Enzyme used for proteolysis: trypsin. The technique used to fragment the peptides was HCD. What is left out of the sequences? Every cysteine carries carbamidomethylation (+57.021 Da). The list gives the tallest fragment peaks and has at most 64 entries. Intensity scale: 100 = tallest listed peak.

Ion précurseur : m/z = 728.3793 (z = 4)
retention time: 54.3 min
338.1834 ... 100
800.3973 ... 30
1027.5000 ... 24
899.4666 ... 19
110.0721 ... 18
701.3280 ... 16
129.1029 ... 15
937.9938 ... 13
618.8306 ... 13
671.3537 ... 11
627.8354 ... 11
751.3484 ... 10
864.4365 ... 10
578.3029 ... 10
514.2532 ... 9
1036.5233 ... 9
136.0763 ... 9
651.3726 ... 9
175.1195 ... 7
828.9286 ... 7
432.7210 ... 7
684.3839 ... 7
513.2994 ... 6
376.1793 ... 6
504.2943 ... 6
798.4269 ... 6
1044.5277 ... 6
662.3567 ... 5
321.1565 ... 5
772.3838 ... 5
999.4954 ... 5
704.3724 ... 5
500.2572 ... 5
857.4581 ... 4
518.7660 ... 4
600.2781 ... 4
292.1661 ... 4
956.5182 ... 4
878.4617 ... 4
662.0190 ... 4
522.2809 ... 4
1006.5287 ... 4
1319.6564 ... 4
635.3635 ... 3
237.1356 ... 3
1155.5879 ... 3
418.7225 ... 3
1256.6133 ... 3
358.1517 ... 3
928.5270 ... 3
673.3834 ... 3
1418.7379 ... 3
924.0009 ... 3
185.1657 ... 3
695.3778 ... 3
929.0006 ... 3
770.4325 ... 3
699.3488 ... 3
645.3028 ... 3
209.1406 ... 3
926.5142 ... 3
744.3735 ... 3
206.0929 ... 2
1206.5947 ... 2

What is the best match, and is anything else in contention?
GGDHRVELYKVLSSLGYHVVTFDYR
Est. probability: 99%

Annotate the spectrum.
y1: 175.1195
y2: 338.1834
y4: 600.2781
y5: 701.3280
y6: 800.3973
y7: 899.4666
y8: 1036.5233
y8++: 518.7660
y10: 1256.6133
y13++: 772.3838
y14++: 828.9286
y15++: 878.4617
b7: 751.3484
b7++: 376.1793
b8: 864.4365
b8++: 432.7210
b9: 1027.5000
b9++: 514.2532
b10: 1155.5879
b10++: 578.3029
b11++: 627.8354
b12++: 684.3839
b17++: 937.9938
b18++: 1006.5287
b18+++: 671.3537
b19+++: 704.3724
y2-NH3: 321.1565
y24-NH3++: 1418.7379
b11-H2O++: 618.8306
int. HV-CO: 209.1406
int. HV: 237.1356
int. YK: 292.1661
int. GYH: 358.1517
int. HRVE: 522.2809
imm H: 110.0721
imm Y: 136.0763